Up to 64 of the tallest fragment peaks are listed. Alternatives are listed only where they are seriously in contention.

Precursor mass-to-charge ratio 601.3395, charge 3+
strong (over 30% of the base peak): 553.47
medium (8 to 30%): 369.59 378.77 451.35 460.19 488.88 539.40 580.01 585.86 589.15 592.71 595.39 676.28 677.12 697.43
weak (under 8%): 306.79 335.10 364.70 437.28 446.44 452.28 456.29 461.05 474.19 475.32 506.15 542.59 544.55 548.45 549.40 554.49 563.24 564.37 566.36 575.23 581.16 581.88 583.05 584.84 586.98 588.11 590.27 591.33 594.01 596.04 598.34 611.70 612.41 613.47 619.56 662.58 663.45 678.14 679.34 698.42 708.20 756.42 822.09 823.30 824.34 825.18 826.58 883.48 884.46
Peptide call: (tmtpro)-LGHGSYGEVFK(tmtpro) [99%]
Mods: a TMTpro tag on the N-terminus and a TMTpro tag on K11 | Elemental formula: C71[13C]14H130N16[15N]4O22 | Theoretical neutral mass: 1801.0020 Da | Error: -2.9 ppm | Intensity explained: 47% | Cleavages seen: 8 of 10 | Source protein: Membrane-associated tyrosine- and threonine-specific cdc2-inhibitory kinase (PKMYT1, Q99640) | Location: 116-126 | Protein's organism: Homo sapiens
Marked peaks: y1 451.35; y2 598.34; y3 697.43; y4 826.58; y5 883.48; b2 475.32; b3 612.41; b5 756.42; b5++ 378.77; b6++ 460.19; b7++ 488.88; b8++ 553.47; b10++ 676.28; y1 13C 452.28; b3 13C 613.47; y3 13C 698.42; y5 13C 884.46

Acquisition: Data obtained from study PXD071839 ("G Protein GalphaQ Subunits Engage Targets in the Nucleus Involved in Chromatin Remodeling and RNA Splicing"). Organism(s): Homo sapiens. Digestion was done with trypsin. Mass spectrometer: Orbitrap Fusion. Fragmentation method: CID. Low-resolution MS/MS; allow 0.5 m/z on fragment masses.